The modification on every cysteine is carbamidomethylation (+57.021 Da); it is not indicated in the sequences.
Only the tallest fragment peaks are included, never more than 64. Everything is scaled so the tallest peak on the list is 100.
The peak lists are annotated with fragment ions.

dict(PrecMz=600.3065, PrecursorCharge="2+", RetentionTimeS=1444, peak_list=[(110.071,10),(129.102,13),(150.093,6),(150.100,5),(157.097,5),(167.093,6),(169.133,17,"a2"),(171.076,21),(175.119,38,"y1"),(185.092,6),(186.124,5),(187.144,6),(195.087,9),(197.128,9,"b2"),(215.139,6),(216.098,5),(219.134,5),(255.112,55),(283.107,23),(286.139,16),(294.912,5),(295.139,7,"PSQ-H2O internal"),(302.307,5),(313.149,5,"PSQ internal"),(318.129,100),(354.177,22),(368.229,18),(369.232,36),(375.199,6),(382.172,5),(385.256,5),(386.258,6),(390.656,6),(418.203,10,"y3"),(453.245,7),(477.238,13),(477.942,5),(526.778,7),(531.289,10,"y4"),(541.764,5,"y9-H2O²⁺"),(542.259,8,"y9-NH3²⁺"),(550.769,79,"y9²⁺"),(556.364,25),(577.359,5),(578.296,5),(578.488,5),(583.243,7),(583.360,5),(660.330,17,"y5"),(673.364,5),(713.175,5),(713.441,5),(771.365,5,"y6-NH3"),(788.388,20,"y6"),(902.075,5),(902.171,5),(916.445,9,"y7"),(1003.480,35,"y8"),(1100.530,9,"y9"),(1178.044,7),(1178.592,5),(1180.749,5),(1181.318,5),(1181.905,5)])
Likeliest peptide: VPSQQEIQDR (confidence 99%)
Mods: none | Formula: C49H82N16O19 | Calculated monoisotopic mass: 1198.5942 Da | Mass error: +3.5 ppm | Source protein: 5-methyltetrahydropteroyltriglutamate--homocysteine S-methyltransferase (A0A0F7SQW7) | Organism: Phaffia rhodozyma

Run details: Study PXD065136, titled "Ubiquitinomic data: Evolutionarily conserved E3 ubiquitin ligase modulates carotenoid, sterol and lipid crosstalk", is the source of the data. The sample originates from Phaffia rhodozyma. Recorded for this sample: strain: CBS 6938; material: cells; time: 12 h culture; extract: K-ε-GG ubiquitin remnant peptide enrichment. Proteins were digested with trypsin. Data were collected with HCD fragmentation on Q Exactive HF-X.